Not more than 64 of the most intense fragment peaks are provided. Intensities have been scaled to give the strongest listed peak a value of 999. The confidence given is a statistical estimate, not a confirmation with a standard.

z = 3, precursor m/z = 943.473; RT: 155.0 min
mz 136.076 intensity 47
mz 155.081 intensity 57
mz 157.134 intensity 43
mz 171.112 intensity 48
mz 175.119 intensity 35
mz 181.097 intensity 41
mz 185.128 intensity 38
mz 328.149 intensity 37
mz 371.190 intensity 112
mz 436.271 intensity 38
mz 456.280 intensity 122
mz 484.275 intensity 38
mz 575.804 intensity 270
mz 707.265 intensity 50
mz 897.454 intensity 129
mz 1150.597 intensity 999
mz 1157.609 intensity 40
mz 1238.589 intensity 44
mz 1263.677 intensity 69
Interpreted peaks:
136.08	imm. Y
155.08	internal PG
157.13	a2
171.11	internal GI
175.12	y1
185.13	b2
328.15	internal PTE
371.19	b4
456.28	a5
484.28	b5
575.80	y10^2+
897.45	y7
1150.60	y10
1238.59	b11
1263.68	y11
Call: ALEGIFMSFQNPTEIPGVNNAYFLR - 0.90
Mods: none | Molecular formula: C130H194N32O37S | Calculated mass: 2827.4003 Da | Precursor neutral mass: 2827.397 Da | Order not fixed by the main ion series: A1-L2, E3-G4, F6-N11, P12-E14, P16-V18, N19-L24

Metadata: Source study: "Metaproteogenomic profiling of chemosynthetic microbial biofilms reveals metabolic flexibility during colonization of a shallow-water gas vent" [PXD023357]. Sample conditions: organism: microbial mat metagenome (Epsilon- and Gammaproteobacteria); material: filamentous microbial biofilm; setting: shallow-water marine gas vent, about 3 m depth; extract: total protein, Laemmli buffer and urea, in-gel trypsin digest; method: label-free nanoLC-MS/MS, C18, Q Exactive HF, data-dependent acquisition. Digestion protease: trypsin.